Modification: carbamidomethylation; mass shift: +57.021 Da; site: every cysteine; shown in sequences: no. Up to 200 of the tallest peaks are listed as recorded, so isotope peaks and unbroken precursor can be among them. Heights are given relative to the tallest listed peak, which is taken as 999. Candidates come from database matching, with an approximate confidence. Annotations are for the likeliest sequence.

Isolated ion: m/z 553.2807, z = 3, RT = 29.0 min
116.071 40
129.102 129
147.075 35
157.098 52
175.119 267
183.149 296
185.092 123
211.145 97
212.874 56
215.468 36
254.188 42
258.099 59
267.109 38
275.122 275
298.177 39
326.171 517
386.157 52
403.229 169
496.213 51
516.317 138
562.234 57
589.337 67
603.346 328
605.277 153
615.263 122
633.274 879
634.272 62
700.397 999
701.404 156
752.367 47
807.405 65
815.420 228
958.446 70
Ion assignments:
mz,ion
175.119,y1 +R
403.229,y3 +VE
516.317,y4 +I
603.346,y5 +S
700.397,y6 +P
815.420,y7 +D
275.122,b2 +HH
562.234,b5 +ETG
633.274,b6 +A
958.446,b9 +PLD
752.367,y14-NH3++
386.157,b3-H2O
615.263,b6-H2O
605.277,a6
157.098,int(PS-CO)
183.149,int(PL-CO)
185.092,int(PS)
211.145,int(PL)
267.109,int(HE)
298.177,int(PSI)
326.171,int(PLD)
634.272,b6 isotope
701.404,y6 isotope
Likeliest peptide: HHETGAPLDPSIVER - confident, 99%
Modifications: none
Monoisotopic mass: 1656.8220 Da
Precursor error: -1.0 ppm
Backbone bonds with an ion: 9 of 14
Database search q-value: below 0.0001

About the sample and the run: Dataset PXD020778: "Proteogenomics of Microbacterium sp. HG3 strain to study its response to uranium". Taxonomy: Microbacterium sp. Recorded for this sample: strain: HG3. The proteins were cleaved with trypsin. Instrument | Q Exactive HF.